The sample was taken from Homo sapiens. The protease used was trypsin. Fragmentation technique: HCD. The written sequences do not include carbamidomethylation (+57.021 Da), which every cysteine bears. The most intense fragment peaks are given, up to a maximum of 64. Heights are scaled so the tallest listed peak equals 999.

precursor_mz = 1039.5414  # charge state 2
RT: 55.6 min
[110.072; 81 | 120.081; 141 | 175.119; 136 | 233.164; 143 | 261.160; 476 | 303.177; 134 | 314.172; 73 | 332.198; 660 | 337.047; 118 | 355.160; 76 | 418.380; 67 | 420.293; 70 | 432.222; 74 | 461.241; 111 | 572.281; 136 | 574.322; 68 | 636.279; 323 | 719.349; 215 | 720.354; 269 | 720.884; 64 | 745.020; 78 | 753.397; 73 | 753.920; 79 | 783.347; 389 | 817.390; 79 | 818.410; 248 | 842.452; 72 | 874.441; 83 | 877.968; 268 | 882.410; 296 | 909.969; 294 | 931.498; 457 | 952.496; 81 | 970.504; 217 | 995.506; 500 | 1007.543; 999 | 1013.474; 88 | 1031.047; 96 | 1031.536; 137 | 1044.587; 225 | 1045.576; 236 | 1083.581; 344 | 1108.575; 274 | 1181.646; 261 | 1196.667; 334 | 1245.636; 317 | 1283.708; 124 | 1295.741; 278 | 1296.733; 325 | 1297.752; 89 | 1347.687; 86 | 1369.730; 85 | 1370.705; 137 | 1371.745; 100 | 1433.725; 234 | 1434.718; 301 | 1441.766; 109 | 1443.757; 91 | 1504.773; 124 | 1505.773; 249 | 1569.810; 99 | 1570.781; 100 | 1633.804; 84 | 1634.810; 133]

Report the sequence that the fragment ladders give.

The precursor is at m/z 1039.5414, its charge is 2+, and its neutral mass is 2077.068 Da.

Here is the y series, read from the C-terminus and starting from water plus a proton (19.018):
y1 175.119: +156.101 = R
y2 303.177: +128.058 = Q
y3 432.222: +129.045 = E
y5 636.279: +204.057 = a gap consistent with G + M(+15.99)
y6 783.347: +147.068 = F
y7 882.410: +99.063 = V
y8 995.506: +113.096 = L/I
y9 1108.575: +113.069 = L/I
y10 1245.636: +137.061 = H
y12 1433.725: +188.089 = a gap consistent with S + T
y13 1504.773: +71.048 = A
y14 1633.804: +129.031 = E
Gap between the last y ion and the whole peptide (MH+): 444.27 = a gap (residues unknown)

b series, reading in from the N-terminus, initial value a proton (1.007):
b2 261.160: +260.153 = a gap consistent with F + L/I
b3 332.198: +71.038 = A
b5 574.322: +242.124 = a gap consistent with E + L/I, or K + N
b ion 970.504: +396.182 = a gap (residues unknown)
b ion 1083.581: +113.077 = L/I
b ion 1196.667: +113.086 = L/I
b ion 1295.741: +99.074 = V

Given the precursor mass, the b ion at 332.198 and the y ion at 1633.804 break bonds that are 113.08 apart: L/I

What the steps support is [260.153]ALEA[188.089]HLLVF[204.057]EQR; they leave the rest open. Read L as L or I.

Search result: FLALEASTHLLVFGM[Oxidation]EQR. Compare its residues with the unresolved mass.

- FL: calculated 260.152, observed 260.153
- ST: calculated 188.080, observed 188.089
- GM[Oxidation]: calculated 204.057, observed 204.057
The peptide's calculated mass is 2077.067 Da.

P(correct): 99%
Peak labels: prec-CH4SO²⁺ at 1007.543; b(3) at 332.198; y(8) at 995.506; b(2) at 261.160; y(8)-CH4SO at 931.498; y(6) at 783.347; b(10) at 1083.581; b(11) at 1196.667; y(5) at 636.279; y(10) at 1245.636; y(12)+i at 1434.718; y(7) at 882.410; b(12) at 1295.741; y(9) at 1108.575; y(10)-CH4SO at 1181.646; y(12) at 1433.725; y(9)-CH4SO at 1044.587; b(9) at 970.504; y(6)-CH4SO at 719.349; a(2) at 233.164; imm F at 120.081; y(1) at 175.119; y(5)-CH4SO at 572.281; y(2) at 303.177; y(14)+i at 1634.810; y(13) at 1504.773; y(14)-CH4SO at 1569.810; prec-NH3²⁺ at 1031.047; y(12)-CH4SO at 1369.730; y(14) at 1633.804; imm H at 110.072; b(17)²⁺ at 952.496; y(14)²⁺ at 817.390; y(3) at 432.222; internal-ALE at 314.172; b(5) at 574.322